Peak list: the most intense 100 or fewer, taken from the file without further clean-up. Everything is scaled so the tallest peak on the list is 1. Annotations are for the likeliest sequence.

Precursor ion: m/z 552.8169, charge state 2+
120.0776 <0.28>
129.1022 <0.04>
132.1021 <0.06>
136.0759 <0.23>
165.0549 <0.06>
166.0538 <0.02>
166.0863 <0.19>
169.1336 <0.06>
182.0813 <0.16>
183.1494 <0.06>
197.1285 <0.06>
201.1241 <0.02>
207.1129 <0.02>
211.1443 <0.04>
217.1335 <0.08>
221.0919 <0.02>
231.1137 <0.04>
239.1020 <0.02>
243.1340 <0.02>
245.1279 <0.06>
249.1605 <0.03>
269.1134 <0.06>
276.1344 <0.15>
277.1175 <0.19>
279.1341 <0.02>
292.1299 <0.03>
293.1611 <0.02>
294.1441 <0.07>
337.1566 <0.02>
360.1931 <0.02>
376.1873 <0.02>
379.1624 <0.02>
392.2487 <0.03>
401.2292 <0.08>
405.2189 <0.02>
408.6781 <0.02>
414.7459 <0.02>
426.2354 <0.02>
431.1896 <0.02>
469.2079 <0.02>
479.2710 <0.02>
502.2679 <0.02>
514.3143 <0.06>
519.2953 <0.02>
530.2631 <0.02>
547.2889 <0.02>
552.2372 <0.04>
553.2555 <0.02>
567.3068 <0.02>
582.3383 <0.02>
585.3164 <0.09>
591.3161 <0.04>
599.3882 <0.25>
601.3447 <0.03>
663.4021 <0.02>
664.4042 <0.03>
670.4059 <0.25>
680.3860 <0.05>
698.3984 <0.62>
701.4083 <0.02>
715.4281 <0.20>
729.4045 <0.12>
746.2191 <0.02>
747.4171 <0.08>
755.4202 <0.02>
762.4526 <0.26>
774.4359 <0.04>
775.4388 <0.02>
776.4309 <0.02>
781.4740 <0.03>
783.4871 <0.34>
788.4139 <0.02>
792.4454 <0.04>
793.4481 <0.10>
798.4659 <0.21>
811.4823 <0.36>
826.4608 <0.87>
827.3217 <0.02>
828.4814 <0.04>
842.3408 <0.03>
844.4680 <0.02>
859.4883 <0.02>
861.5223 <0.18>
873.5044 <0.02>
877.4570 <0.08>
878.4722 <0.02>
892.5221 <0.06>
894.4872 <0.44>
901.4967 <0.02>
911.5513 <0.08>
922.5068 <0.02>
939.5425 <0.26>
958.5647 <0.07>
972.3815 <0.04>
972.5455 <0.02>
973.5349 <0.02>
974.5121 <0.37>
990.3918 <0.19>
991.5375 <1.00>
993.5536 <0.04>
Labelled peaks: 166.09 is y1, 183.15 is a2, 201.12 is int(SI), 211.14 is b2, 217.13 is int(PF-CO), 245.13 is int(PF), 276.13 is y2-H2O, 277.12 is y2-NH3, 294.14 is y2, 401.23 is int(PFR), 426.24 is int(PSIQ), 514.31 is b4, 585.32 is int(PFRPS), 591.32 is y5, 670.41 is a6, 680.39 is b6-H2O, 698.40 is b6, 729.40 is y6-H2O, 747.42 is y6, 783.49 is a7, 811.48 is b7, 877.46 is y7-NH3, 894.49 is y7, 911.55 is a8, 939.54 is b8, 973.53 is y8-H2O, 974.51 is y8-NH3, 991.54 is y8
Matches:
1. IPFRPSIQF, probability 0.99
Calculated monoisotopic mass: 1103.6128 Da; Share of listed intensity explained: 53%; Bonds covered: 7 of 8; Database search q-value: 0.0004; Protein: RNA polymerase II elongation factor ELL2 (ELL2, O00472); Protein positions: 52-60; Taxon: Homo sapiens; Residues whose order the peaks leave open: P5-S6

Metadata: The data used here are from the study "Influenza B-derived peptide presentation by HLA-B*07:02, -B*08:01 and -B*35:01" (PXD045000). Sample from Homo sapiens. Recorded for this sample: strain: C1R.B*35:01; material: B-lymphoblastoid cells; genotype: transfected with HLA-B*35:01; treatment: uninfected; extract: HLA class I peptides immunopurified with W6/32 antibody; fraction: pool 9. Enzyme: none (no digestion step). The measurements were made on Q Exactive.